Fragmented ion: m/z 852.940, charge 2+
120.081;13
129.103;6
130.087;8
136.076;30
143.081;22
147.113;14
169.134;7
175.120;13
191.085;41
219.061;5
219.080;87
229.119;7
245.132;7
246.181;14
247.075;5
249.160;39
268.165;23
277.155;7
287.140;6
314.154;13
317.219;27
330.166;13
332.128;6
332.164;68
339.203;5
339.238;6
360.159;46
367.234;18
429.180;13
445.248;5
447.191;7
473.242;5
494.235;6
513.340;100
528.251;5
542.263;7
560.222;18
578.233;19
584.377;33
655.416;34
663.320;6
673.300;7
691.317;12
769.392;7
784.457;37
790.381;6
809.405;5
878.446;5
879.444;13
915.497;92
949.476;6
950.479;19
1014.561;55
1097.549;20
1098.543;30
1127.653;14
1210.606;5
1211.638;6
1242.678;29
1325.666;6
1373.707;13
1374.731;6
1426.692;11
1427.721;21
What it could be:
* SMLMDLVMEAAPVAVK (prob. 99%)
Monoisotopic mass: 1703.8660 Da | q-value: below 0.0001 | Neutral mass: 1703.865 Da | Order taken from the database: S1-M2, P12-V13
Marked peaks: 147.113 = y1; 246.181 = y2; 317.219 = y3; 513.340 = y5; 584.377 = y6; 655.416 = y7; 784.457 = y8; 915.497 = y9; 1014.561 = y10; 1127.653 = y11; 1242.678 = y12; 1373.707 = y13; 219.080 = b2; 332.164 = b3; 578.233 = b5; 691.317 = b6; 790.381 = b7; 129.103 = y1-H2O; 130.087 = y1-NH3; 314.154 = b3-H2O; 560.222 = b5-H2O; 673.300 = b6-H2O; 191.085 = a2; 663.320 = a6; 143.081 = internal AA; 229.119 = internal DL; 245.132 = internal ML; 247.075 = internal MD; 268.165 = internal APV; 332.128 = internal MEA; 339.203 = internal AAPV; 360.159 = internal LMD; 367.234 = internal PVAV; 473.242 = internal LMDL

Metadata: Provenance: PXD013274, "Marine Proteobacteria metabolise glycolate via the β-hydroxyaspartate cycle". Source species: Paracoccus denitrificans PD1222. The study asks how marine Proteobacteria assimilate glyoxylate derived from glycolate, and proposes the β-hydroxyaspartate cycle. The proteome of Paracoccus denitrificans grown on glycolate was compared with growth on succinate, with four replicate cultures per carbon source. The proteins underwent trypsin digestion. Which instrument? Q Exactive.